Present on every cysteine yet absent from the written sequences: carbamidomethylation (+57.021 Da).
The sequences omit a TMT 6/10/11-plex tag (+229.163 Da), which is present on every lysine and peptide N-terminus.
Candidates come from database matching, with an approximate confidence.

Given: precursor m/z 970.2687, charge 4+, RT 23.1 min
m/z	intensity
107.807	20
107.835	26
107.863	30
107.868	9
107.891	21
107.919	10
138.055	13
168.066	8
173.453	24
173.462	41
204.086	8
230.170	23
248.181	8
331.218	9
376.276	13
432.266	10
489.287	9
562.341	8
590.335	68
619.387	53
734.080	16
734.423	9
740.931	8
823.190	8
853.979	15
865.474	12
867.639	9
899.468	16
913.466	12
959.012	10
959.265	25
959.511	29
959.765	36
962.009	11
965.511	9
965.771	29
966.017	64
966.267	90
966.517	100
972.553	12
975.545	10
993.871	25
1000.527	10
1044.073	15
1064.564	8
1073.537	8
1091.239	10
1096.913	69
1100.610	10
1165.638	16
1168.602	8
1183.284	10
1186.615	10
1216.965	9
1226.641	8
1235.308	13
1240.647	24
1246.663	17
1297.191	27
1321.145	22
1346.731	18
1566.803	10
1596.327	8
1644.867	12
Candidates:
* TTGTPPDSSLVTYELHSRPEQDKFSQAAK [near certain, 99%]
Mods: only the fixed ones; Chemical formula: C162[13C]12H276N41[15N]3O55; Mass error: -0.2 ppm; Intensity explained: 62%; Bonds covered: 17 of 28; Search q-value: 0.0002; Taxon: Homo sapiens; Observed mass: 3877.046 Da
Peak identities: 966.517 -> p-NH3++++ 2nd isotope, 966.267 -> p-NH3++++ isotope, 1096.913 -> y(25)+++, 590.335 -> b(4), 966.017 -> p-NH3++++, 619.387 -> y(7)++, 965.771 -> p-H2O++++, 1297.191 -> y(18)++, 993.871 -> y(22)+++, 230.170 -> cleaved tag, 1321.145 -> b(22)++, 1346.731 -> y(19)++, 1246.663 -> y(17)++, 899.468 -> b(7), 734.080 -> y(15)+++, 853.979 -> y(11)++, 1044.073 -> y(14)++, 376.276 -> y(1), 1644.867 -> y(25)++, 975.545 -> y(13)++, 1183.284 -> y(28)+++, 1100.610 -> y(15)++, 1186.615 -> b(10), 432.266 -> b(2), 489.287 -> b(3), 331.218 -> b(1), 1073.537 -> b(9), 1596.327 -> y(24)++, 1064.564 -> y(24)+++, 562.341 -> a(4), 740.931 -> y(9)++, 1168.602 -> b(10)-H2O

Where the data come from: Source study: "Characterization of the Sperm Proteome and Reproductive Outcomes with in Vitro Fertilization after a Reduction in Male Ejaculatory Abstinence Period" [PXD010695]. Derived from Homo sapiens. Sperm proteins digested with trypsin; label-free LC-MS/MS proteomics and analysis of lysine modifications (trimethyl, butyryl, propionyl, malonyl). Experimental condition: material: sperm from semen; clinical group: normal. Enzyme used for proteolysis: trypsin. The measurements used Orbitrap Fusion as the mass spectrometer and HCD for fragmentation.